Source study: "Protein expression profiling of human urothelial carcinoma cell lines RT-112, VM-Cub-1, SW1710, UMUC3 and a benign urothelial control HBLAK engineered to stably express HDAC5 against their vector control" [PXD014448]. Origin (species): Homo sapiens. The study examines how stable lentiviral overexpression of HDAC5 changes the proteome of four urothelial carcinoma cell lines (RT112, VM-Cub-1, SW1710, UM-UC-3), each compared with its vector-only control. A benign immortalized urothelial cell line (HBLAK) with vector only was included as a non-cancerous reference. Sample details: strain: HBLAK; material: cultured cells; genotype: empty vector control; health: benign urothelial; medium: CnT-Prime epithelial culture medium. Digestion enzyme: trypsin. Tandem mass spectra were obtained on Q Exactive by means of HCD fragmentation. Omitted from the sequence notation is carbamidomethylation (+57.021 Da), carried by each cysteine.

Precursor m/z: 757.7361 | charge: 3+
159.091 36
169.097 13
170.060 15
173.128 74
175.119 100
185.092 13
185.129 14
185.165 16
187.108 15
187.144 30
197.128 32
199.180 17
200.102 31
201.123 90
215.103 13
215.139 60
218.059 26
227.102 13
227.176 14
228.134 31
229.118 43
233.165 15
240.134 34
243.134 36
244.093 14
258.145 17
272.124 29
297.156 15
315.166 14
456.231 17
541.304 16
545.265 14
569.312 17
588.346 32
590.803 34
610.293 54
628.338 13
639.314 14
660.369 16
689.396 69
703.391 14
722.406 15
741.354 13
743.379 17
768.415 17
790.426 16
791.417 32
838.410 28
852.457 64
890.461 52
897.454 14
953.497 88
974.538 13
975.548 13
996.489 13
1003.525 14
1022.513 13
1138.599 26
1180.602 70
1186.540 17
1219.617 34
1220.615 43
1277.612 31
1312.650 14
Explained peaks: 169.097 (b2-NH3); 175.119 (y1); 297.156 (internal SNL-H2O); 315.166 (internal SNL); 588.346 (y5); 660.369 (b6); 689.396 (y6); 852.457 (y7); 890.461 (b8); 953.497 (y8); 1219.617 (b11); 1220.615 (b11+i)
Assignment: KGFVEVTELTDVTYTSNLVR, 90%
PTMs: none; Molecular formula: C101H163N25O34; Monoisotopic mass: 2270.1794 Da; Precursor error: +3.1 ppm; Bonds covered: 8 of 19; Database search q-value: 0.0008; Taxon: Homo sapiens; Neutral mass: 2270.186 Da; Stretches of unproven order: K1-V6, T7-E8, L9-D11, S16-V19